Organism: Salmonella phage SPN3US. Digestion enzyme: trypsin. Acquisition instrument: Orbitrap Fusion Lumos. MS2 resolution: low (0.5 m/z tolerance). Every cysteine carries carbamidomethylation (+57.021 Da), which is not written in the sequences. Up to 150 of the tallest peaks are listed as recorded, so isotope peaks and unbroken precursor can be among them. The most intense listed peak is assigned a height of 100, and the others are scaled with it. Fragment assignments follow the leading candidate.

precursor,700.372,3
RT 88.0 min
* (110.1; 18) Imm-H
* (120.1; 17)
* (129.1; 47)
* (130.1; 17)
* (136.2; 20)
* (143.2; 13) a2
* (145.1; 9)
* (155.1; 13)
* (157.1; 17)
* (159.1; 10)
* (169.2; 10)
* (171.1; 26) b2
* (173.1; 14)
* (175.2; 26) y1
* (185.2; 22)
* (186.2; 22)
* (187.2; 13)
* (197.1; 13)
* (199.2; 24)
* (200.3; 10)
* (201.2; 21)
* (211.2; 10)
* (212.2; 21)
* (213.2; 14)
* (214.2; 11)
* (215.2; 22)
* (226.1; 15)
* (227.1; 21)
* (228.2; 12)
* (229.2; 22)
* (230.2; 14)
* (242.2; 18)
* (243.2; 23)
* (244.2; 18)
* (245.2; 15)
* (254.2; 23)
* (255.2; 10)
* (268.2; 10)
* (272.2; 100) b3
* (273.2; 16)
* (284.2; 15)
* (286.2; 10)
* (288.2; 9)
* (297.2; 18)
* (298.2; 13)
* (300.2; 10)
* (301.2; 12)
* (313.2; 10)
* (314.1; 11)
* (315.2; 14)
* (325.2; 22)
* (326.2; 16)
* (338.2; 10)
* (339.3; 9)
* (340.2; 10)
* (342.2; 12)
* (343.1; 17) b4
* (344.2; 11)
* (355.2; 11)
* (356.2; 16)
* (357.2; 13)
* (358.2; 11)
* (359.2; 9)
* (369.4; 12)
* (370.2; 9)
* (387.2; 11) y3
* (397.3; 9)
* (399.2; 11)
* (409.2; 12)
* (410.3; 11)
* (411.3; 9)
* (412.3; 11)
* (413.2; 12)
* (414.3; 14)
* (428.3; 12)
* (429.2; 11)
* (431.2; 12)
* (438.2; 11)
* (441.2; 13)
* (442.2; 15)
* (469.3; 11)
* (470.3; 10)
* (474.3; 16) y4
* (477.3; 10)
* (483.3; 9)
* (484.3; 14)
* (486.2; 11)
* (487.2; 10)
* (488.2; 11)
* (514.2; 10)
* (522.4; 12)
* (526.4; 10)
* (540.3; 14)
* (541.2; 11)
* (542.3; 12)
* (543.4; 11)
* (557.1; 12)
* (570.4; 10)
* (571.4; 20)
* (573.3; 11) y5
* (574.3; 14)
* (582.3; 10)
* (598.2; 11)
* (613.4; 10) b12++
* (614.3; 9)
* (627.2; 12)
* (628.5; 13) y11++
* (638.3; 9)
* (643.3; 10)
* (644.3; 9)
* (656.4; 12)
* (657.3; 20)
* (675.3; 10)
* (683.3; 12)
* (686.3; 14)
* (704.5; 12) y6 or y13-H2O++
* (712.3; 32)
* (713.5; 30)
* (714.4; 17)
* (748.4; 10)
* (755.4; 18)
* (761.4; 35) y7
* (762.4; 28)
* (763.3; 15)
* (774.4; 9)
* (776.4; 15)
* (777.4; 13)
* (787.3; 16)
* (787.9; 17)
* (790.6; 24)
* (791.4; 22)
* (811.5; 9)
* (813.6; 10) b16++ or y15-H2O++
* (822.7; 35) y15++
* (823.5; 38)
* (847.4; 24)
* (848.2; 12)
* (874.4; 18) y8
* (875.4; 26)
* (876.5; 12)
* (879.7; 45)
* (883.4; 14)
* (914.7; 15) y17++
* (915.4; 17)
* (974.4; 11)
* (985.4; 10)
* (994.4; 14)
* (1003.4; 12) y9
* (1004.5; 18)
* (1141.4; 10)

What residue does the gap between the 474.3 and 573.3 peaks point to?
The separation is 99.0, consistent with valine (V) at residue mass 99.1.

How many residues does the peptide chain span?
Length: 20 residues.

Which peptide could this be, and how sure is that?
LGTALAM[+15.9949]AVDHEIGMVSLVR
Certainty: near certain

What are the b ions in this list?
b2, b3, b4 and b12.

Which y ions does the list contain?
y1, y3, y4, y5, y7, y8, y9, y11, y15 and y17.

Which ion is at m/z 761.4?
The m/z 761.4 peak is y7, meaning the last 7 residues (GMVSLVR), charge 1+.

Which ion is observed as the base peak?
At m/z 272.2 the ion is b3, which denotes the first 3 residues (LGT), charge 1+.